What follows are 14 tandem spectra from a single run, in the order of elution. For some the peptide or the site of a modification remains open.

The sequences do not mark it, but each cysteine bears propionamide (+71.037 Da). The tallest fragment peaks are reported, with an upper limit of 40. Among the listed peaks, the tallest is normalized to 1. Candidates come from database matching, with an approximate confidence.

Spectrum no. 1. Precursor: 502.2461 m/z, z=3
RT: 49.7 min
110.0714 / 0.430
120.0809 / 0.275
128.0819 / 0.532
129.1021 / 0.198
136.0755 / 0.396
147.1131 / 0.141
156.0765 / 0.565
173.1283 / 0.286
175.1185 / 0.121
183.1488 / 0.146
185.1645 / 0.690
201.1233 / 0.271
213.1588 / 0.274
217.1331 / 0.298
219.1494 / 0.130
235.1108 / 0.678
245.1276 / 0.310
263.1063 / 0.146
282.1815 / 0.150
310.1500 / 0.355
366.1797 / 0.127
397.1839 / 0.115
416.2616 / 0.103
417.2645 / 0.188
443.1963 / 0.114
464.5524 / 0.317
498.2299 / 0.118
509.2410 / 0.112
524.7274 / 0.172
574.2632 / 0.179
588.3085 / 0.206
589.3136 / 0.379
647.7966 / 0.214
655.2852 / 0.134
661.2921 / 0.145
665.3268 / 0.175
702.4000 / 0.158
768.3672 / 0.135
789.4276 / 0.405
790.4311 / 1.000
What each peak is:
156.0765  y1 +H
310.1500  y3 +PG
397.1839  y4 +S
498.2299  y5 +T
661.2921  y6 +Y
443.1963  y8++ +SH
524.7274  y9++ +Y
574.2632  y10++ +V
647.7966  y11++ +F
464.5524  y12+++ +P
183.1488  a2
110.0714  imm(H)
120.0809  imm(F)
136.0755  imm(Y)
Possible peptides:
1) IPFVYSHYTSPGH	0.99
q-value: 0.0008

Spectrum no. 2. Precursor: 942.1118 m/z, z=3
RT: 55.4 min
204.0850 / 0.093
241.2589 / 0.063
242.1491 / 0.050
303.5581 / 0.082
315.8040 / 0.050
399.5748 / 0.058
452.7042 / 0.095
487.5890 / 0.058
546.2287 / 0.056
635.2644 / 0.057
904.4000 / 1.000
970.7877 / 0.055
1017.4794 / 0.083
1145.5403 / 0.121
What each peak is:
635.2644  y5
904.4000  y8 +PAT
452.7042  y8++
1017.4794  y9 +I
1145.5403  y10 +Q
242.1491  internal LQ
Possible peptides:
1) SSIGQTSSVESASNTELQIPATSDEER as its M+1 isotope	0.60

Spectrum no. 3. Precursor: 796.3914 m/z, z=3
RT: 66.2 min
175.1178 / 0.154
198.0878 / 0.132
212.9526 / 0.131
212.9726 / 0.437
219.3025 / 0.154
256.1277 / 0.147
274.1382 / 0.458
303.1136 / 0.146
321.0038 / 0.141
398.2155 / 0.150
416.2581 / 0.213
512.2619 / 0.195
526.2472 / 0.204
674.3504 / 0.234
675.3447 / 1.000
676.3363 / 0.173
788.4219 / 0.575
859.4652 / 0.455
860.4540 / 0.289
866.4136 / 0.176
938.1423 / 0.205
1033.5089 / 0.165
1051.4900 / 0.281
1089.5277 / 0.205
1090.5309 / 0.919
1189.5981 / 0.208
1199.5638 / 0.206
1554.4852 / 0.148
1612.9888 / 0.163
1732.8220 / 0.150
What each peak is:
175.1178  y1 +R
416.2581  y3 +IQ
675.3447  y6 +GSN(+0.98)
788.4219  y7 +L
859.4652  y8 +A
1033.5089  y9 +C
1090.5309  y10 +G
1189.5981  y11 +V
398.2155  b3 +FLH
512.2619  b4 +N
866.4136  b8
1051.4900  b10 +QG
526.2472  b10++
303.1136  internal GCA
Possible peptides:
1) FLHNPAADQGFVGCALGSN(+0.98)IQR	0.90
2) FLHNPAADQGFVGCALGSNIQ(+0.98)R	0.05
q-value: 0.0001 | Protein match: Methanethiol oxidase (SELENBP1, Q2KJ32) | Organism: Bos taurus

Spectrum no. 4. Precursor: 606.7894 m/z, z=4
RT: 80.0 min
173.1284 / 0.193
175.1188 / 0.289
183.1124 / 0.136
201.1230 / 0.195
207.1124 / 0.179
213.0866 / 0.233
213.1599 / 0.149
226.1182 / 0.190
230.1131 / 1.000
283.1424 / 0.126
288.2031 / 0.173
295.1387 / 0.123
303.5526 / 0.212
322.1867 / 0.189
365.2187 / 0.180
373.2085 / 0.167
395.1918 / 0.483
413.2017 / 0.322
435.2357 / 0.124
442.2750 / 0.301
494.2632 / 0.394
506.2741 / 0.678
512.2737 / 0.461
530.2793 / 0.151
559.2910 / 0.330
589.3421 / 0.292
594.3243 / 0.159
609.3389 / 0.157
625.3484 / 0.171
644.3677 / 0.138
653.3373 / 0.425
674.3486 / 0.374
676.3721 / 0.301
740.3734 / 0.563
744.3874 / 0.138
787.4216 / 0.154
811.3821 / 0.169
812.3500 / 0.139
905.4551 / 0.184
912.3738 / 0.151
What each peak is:
175.1188  y1 +R
288.2031  y2 +I
435.2357  y3 +M(+15.99)
506.2741  y4 +A
653.3373  y5 +F
740.3734  y6 +S
530.2793  b5
442.2750  y4-CH4SO
589.3421  y5-CH4SO
676.3721  y6-CH4SO
213.0866  b2-H2O
413.2017  b4-H2O
512.2737  b5-H2O
625.3484  b6-H2O
226.1182  internal PGA
Possible peptides:
1) ETVTVLPGASYFSSDESFAM(+15.99)IR as its M+1 isotope	0.90
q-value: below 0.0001 | Protein match: Succinyl-CoA:3-ketoacid-coenzyme A transferase (OXCT1, A0A3Q1LIX4) | Organism: Bos taurus

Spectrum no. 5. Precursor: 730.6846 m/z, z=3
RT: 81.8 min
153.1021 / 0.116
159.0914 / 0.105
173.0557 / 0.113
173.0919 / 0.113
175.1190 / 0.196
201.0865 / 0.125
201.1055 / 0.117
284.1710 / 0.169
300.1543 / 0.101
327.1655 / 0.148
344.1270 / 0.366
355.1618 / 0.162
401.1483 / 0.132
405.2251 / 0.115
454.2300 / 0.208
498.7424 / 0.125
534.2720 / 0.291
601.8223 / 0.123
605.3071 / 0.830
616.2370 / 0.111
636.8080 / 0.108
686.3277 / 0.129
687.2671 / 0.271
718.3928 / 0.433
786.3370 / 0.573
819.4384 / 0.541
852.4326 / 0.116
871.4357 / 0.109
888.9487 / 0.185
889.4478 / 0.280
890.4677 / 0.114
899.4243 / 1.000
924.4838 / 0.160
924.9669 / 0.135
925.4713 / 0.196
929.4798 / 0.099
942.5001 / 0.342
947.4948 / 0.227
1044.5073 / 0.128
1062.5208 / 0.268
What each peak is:
175.1190  y1 +R
405.2251  y3 +VM
534.2720  y4 +E
605.3071  y5 +A
718.3928  y6 +L
819.4384  y7 +T
890.4677  y8 +A
947.4948  y9 +G
1062.5208  y10 +D
616.2370  b5
687.2671  b6 +A
786.3370  b7 +V
899.4243  b8 +L
498.7424  b9++ +P
929.4798  y9-H2O
1044.5073  y10-H2O
636.8080  y12-H2O++
871.4357  a8
173.0557  internal DG
173.0919  internal AT
201.0865  internal AE
300.1543  internal AEV
344.1270  internal PMD
401.1483  internal PMDG
Possible peptides:
1) DFTDHAVLPMDGATLAEVMR as its M+1 isotope	0.99
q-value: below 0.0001 | Protein match: Clustered mitochondria protein homolog (CLUH, A0A3Q1LJJ5) | Organism: Bos taurus

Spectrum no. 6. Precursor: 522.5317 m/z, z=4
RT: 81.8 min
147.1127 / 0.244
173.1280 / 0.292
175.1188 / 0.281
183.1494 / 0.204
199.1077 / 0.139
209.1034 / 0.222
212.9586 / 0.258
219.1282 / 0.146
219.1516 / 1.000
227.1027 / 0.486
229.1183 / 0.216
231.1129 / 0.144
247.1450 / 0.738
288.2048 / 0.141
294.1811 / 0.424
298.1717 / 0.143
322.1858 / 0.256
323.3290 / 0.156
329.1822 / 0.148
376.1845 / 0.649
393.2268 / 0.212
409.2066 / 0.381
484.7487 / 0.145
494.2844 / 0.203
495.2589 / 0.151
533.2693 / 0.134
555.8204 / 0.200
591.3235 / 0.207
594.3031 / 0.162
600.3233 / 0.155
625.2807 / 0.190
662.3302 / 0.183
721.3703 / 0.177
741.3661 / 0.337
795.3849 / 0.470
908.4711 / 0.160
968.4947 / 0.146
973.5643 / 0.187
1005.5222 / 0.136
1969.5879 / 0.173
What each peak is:
147.1127  y1 +K
294.1811  y2 +F
409.2066  y3 +D
625.2807  y5 +ES
795.3849  y7 +GL
908.4711  y8 +I
1005.5222  y9 +P
594.3031  b6
741.3661  b7 +F
968.4947  b9 +VQ
484.7487  b9++
173.1280  a2
Possible peptides:
1) LSHNAAFVQLPIGLESDFK as its M+1 isotope	0.99
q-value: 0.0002 | Protein match: Elongation factor G, mitochondrial (GFM1, A0AAA9TGR1) | Organism: Bos taurus

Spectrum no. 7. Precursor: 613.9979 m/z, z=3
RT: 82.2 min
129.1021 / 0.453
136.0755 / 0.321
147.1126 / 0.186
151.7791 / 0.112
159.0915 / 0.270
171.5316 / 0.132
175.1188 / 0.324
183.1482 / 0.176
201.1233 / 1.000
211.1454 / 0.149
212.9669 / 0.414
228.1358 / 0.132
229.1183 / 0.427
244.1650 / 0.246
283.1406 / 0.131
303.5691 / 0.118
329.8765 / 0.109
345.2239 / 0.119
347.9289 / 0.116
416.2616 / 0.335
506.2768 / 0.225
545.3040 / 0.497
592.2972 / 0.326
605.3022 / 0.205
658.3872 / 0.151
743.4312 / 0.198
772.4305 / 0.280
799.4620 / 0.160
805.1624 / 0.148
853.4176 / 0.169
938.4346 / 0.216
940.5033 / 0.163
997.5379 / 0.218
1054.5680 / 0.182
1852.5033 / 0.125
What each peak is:
175.1188  y1 +R
345.2239  y3 +VA
416.2616  y4 +A
545.3040  y5 +E
658.3872  y6 +L
772.4305  y7 +N
997.5379  y10 +GPA
1054.5680  y11 +G
229.1183  b2 +DI
201.1233  a2
228.1358  internal NL
283.1406  internal PAN
159.0915  imm(W)
Possible peptides:
1) DILGTVWGGPANLEAVAR as its M+1 isotope	0.99
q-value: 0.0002 | Protein match: Ethylmalonyl-CoA decarboxylase (ECHDC1, Q2HJD5) | Organism: Bos taurus

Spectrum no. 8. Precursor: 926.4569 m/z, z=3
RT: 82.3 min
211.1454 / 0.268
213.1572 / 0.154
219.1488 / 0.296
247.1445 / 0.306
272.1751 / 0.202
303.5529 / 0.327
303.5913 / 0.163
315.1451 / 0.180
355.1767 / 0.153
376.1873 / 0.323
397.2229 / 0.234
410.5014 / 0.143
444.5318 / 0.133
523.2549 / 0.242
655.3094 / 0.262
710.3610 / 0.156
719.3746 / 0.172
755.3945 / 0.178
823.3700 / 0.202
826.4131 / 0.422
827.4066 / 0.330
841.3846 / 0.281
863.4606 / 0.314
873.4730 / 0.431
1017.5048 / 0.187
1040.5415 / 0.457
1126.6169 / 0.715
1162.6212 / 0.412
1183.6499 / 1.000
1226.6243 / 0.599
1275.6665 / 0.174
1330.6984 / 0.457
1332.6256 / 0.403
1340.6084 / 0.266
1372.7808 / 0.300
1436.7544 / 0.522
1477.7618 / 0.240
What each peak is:
826.4131  y7
1040.5415  y9 +LT
1226.6243  y10 +W
1436.7544  y12 +PI
655.3094  b6
841.3846  b7 +W
1340.6084  b11
863.4606  y8-CH4SO
1162.6212  y10-CH4SO
710.3610  y12-NH3++
823.3700  b7-H2O
355.1767  internal PAW
397.2229  internal PIW
Possible peptides:
1) EKDNPAWWQGQPIWLTAM(+15.99)YQGLK as its M+1 isotope	0.90
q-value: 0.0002 | Protein match: Ectonucleotide pyrophosphatase/phosphodiesterase family member 3 (ENPP3, P15396) | Organism: Bos taurus

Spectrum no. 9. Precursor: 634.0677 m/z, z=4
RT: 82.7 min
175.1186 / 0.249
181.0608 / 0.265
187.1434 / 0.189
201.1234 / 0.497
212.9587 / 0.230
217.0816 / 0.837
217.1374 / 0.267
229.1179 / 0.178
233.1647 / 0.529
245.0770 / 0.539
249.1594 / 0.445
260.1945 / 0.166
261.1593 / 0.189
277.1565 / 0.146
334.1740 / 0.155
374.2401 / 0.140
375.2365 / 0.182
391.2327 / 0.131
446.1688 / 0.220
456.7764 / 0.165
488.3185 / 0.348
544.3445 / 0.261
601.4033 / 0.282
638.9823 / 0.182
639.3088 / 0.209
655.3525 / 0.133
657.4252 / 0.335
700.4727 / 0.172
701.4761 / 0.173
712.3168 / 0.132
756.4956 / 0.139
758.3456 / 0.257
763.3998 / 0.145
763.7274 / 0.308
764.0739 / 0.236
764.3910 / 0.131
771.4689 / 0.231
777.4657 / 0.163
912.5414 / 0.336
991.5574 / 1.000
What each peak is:
260.1945  y2 +LK
374.2401  y3 +N
544.3445  y5 +AV
657.4252  y6 +I
756.4956  y7 +V
638.9823  y16+++
763.3998  y19+++ +FLL
245.0770  b2 +DE
758.3456  b19+++
217.0816  a2
763.7274  y19+++ isotope
Possible peptides:
1) DEFLLHM(+15.99)SEDNWDKVIAVNLK as its M+1 isotope	0.75
2) DEFLLHMSEDNW(+15.99)DKVIAVNLK as its M+1 isotope	0.10
Protein match: (3R)-3-hydroxyacyl-CoA dehydrogenase (HSD17B8, A0AAF6DLJ3) | Organism: Bos taurus

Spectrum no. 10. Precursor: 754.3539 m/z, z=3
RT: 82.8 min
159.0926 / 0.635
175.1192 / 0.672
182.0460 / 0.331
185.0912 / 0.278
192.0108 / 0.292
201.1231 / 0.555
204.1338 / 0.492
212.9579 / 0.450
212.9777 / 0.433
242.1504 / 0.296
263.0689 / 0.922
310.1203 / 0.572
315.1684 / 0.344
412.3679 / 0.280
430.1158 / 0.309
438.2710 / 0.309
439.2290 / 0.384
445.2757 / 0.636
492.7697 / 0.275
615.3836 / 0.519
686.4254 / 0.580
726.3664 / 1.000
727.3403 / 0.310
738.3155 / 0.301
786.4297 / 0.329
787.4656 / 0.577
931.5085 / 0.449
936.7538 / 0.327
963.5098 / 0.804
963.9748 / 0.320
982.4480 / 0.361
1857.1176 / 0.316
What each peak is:
204.1338  y2 +GK
445.2757  y4 +LQ
615.3836  y6 +AV
787.4656  y8 +TA
263.0689  b2 +DM(+15.99)
738.3155  b6
315.1684  y3-NH3
242.1504  internal AAV
Possible peptides:
1) DM(+15.99)VTQFMETADSTTAAVLQGK as its M+1 isotope	0.90
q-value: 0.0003 | Protein match: Microtubule actin crosslinking factor 1 (MACF1, A0AAA9T0L5) | Organism: Bos taurus

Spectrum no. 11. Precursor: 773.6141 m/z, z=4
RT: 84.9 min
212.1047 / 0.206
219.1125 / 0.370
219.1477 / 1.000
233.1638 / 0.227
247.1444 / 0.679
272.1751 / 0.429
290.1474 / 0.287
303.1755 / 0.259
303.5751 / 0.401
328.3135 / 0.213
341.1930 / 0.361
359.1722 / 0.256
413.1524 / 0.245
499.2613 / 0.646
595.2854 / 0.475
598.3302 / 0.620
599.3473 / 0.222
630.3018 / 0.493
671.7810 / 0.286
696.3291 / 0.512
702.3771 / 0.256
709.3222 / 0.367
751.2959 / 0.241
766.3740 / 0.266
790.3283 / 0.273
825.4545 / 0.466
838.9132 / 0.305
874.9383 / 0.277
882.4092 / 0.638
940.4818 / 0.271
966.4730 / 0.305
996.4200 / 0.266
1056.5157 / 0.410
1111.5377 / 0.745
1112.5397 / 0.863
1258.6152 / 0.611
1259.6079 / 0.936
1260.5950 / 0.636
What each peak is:
341.1930  y3 +HGK
499.2613  y5 +GT
598.3302  y6 +V
825.4545  y8 +NI
940.4818  y9 +D
1112.5397  y11 +GN(+0.98)
1259.6079  y12 +F
630.3018  y12++
874.9383  y17++
247.1444  b2 +FV
996.4200  b11
790.3283  b9-H2O
219.1477  a2
219.1125  internal AF
290.1474  internal AAF
Possible peptides:
1) FVSDGSGTGMGFQAAFASIFGN(+0.98)DNIVGTHGK as its M+1 isotope	0.75
2) FVSDGSGTGMGFQAAFASIFGNDNIVGTHGK as its M+2 isotope	0.10
Protein match: Cubilin (CUBN, F1MKV7) | Organism: Bos taurus

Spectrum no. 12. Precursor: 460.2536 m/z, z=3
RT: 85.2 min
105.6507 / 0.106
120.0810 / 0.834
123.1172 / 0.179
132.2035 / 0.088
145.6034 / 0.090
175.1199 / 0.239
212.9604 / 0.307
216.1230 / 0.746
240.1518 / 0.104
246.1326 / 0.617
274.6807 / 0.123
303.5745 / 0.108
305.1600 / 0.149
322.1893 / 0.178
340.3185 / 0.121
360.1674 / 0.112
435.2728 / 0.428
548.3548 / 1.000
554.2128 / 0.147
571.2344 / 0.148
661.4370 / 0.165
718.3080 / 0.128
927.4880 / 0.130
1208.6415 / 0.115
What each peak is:
175.1199  y1 +R
322.1893  y2 +F
435.2728  y3 +L
548.3548  y4 +L
274.6807  y4++
661.4370  y5 +L
571.2344  b5
718.3080  b6 +F
305.1600  y2-NH3
554.2128  b5-NH3
120.0810  imm(F)
Possible peptides:
1) PTEENFLLLFR	0.90
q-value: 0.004 | Protein match: Calbindin (CALB1, P04467) | Organism: Bos taurus

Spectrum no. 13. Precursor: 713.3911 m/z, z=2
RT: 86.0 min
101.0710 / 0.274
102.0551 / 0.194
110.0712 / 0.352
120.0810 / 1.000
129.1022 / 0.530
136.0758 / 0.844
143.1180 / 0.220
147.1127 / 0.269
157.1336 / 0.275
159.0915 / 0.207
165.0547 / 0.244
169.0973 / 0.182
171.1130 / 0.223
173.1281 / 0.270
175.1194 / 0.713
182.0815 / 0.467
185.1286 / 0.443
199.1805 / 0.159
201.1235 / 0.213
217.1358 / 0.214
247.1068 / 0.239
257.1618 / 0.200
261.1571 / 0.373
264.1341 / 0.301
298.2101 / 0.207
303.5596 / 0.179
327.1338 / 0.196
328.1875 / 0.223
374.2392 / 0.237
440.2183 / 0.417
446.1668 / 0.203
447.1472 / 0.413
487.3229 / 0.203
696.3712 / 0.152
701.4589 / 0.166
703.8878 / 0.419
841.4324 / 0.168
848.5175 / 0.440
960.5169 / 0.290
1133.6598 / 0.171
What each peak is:
147.1127  y1 +K
261.1571  y3 +GG
374.2392  y4 +L
487.3229  y5 +L
701.4589  y7 +TL
848.5175  y8 +F
1133.6598  y11 +GDI
129.1022  y1-H2O
446.1668  b4-H2O
447.1472  b4-NH3
101.0710  a1
264.1341  a2
703.8878  p-H2O++
143.1180  internal LG-CO
171.1130  internal LG
120.0810  imm(F)
136.0758  imm(Y)
Possible peptides:
1) QYGDIFTLLLGGK as its M+1 isotope	0.99
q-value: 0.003 | Protein match: 25/26-hydroxycholesterol 7alpha-hydroxylase (CYP7B1, E1BAX6) | Organism: Bos taurus

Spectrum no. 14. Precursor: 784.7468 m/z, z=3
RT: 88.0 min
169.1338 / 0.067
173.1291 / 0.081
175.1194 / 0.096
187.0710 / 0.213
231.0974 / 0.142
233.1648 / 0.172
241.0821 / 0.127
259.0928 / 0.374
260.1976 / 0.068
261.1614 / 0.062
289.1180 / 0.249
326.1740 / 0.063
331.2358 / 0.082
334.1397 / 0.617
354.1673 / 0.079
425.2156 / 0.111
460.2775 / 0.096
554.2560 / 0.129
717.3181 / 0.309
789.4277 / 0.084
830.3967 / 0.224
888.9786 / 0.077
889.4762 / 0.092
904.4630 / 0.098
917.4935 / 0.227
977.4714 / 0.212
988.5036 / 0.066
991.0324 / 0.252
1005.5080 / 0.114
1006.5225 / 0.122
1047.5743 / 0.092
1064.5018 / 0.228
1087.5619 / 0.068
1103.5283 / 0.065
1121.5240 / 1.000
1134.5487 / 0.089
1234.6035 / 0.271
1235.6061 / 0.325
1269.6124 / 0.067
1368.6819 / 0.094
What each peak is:
260.1976  y2 +IK
331.2358  y3 +A
460.2775  y4 +E
789.4277  y7 +TLD
904.4630  y8 +D
1005.5080  y9 +T
1269.6124  y11 +LE(+21.98)
1368.6819  y12 +V
888.9786  y16++
917.4935  y17++ +G
991.0324  y18++ +F
1047.5743  y19++ +I
259.0928  b2 +EE
241.0821  b2-H2O
354.1673  b3-H2O
231.0974  a2
889.4762  y16++ isotope
Possible peptides:
1) EEIFGPVLVVLETDTLDEAIK, carrying a sodium ion in place of a proton (+21.982 Da) at an undetermined site	0.90
Protein match: Methylmalonate-semialdehyde/malonate-semialdehyde dehydrogenase [acylating], mitochondrial (ALDH6A1, Q07536) | Organism: Bos taurus

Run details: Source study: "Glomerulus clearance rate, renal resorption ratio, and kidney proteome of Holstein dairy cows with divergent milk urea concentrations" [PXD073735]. Sample origin: Bos taurus. Recorded for this sample: strain: German Holstein; material: kidney cortex and medulla; medium: total mixed ration, 15% crude protein. Digestion protease: trypsin. Mass spectrometer used: Q Exactive HF.